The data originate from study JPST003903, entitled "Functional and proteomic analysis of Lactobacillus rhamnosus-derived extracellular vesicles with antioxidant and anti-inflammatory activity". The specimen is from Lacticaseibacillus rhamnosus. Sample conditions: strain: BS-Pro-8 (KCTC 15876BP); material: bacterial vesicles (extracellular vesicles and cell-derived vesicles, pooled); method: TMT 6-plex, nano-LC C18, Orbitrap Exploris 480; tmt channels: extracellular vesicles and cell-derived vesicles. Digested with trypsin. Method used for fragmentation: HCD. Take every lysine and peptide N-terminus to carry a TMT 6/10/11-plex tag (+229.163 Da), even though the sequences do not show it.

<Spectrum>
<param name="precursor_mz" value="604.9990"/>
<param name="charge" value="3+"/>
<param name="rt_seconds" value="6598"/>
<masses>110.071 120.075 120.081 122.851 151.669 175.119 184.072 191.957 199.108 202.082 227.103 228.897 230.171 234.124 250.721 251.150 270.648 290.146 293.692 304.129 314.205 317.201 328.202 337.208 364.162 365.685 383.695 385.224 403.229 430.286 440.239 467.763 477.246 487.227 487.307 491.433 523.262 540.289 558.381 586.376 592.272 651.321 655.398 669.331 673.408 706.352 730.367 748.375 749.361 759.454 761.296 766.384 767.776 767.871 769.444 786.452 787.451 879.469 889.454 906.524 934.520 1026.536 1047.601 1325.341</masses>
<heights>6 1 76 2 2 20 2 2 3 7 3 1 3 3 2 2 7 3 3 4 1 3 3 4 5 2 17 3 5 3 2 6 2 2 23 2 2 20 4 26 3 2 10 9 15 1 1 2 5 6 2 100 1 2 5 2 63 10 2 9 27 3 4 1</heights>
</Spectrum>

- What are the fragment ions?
  y1 +R: 175.119
y2 +D: 290.146
y3 +I: 403.229
y4 +H: 540.289
y4++: 270.648
y5 +E: 669.331
y6 +P: 766.384
y6++: 383.695
y7 +L: 879.469
y7++: 440.239
y8 +F: 1026.536
b1 +S: 317.201
b2 +I: 430.286
b3 +G: 487.307
b4 +V: 586.376
b5 +S: 673.408
b6 +N: 787.451
b7 +F: 934.520
b8 +L: 1047.601
y3-H2O: 385.224
y4-NH3: 523.262
y5-H2O: 651.321
y6-H2O: 748.375
y6-NH3: 749.361
b5-H2O: 655.398
b6-H2O: 769.444
a4: 558.381
a6: 759.454
a7: 906.524
internal-SN-H2O: 184.072
internal-PE-CO: 199.108
internal-SN: 202.082
internal-PE: 227.103
internal-HI: 251.150
internal-PEH: 364.162
internal-LPEH: 477.246
internal-PEHID: 592.272
imm. H: 110.071
imm. F: 120.081
tag ion: 230.171

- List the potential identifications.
  SIGVSNFLPEHIDR (very strong)